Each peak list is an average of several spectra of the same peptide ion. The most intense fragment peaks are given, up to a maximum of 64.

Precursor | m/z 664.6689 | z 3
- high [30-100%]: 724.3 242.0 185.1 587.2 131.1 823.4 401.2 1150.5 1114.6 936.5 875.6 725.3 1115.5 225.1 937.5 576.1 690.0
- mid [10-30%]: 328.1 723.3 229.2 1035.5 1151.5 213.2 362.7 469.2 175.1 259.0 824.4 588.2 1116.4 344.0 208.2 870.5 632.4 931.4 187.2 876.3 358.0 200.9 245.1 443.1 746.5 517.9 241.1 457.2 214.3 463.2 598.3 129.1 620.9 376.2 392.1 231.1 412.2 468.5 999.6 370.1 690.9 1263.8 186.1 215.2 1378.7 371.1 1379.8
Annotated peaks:
y1	175.1
b2-H2O	225.1
y6++	362.7
y3	401.2
y7++	412.2
y8++	469.2
y10++	576.1
y5	587.2
y5 13C	588.2
y11++	632.4
y12++	690.0
b13-NH3++ or b13-H2O++	723.3
y6	724.3
y6 13C	725.3
y13++	746.5
y7	823.4
y15++	875.6
y8	936.5
y8 13C	937.5
y9	1035.5
y10	1150.5
y10 13C	1151.5
y11	1263.8
y12	1378.7
y12 13C	1379.8
Call: IQ(+0.98)EELDIDVLVHGEPER
Assignment confidence: high
Other contenders: none
Formula: C86H138N22O32; Calculated mass: 1990.9848 Da; Backbone bonds with an ion: 12 of 16; Order taken from the database: I1-Q2, G13-E14, P15-E16

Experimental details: In terms of species, the sample is from Zea mays. These are HCD spectra. Fragment tolerance: 0.5 m/z.